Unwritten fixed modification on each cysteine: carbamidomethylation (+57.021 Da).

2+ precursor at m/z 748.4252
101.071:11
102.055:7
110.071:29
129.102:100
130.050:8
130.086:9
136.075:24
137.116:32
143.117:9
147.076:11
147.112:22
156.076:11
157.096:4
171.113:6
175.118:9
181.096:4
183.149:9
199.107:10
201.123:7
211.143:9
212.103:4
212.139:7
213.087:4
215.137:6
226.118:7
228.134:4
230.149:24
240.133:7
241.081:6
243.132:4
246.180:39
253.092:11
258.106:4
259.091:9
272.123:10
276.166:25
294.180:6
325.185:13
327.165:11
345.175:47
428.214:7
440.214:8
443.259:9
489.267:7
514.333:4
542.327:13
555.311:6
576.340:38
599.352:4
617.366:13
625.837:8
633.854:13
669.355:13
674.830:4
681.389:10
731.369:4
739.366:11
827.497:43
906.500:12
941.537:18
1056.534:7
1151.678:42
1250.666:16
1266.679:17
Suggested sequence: TKDPLNPIKQDVK
Confidence: 0.99
Modified residues: none; Calculated monoisotopic mass: 1494.8406 Da; Mass error: -3.2 ppm; Intensity explained: 61%; Backbone bonds with an ion: 8 of 12; Taxon: Homo sapiens; Neutral mass: 1494.836 Da
Ion assignments:
101.07 imm(Q)
129.10 y1-H2O
130.09 y1-NH3
147.11 y1
183.15 internal PL-CO
211.14 internal PL
212.10 internal NP
212.14 b2-H2O
213.09 internal DP
228.13 internal LN
230.15 b2
246.18 y2
325.19 internal PLN
327.17 b3-H2O
345.18 b3
440.21 internal DPLN
489.27 y4
555.31 b5
576.34 y10²⁺
599.35 y5-H2O
617.37 y5
625.84 b11²⁺
633.85 y11²⁺
669.36 b6
681.39 internal PIKQDV
827.50 y7
941.54 y8
1151.68 y10
1250.67 b11

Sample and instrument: Biological source: Homo sapiens. Sample conditions: material: cell lysate; method: SILAC, Q Exactive; silac pair: MCF-10A vs MCF-7. The experiment used HCD for fragmentation.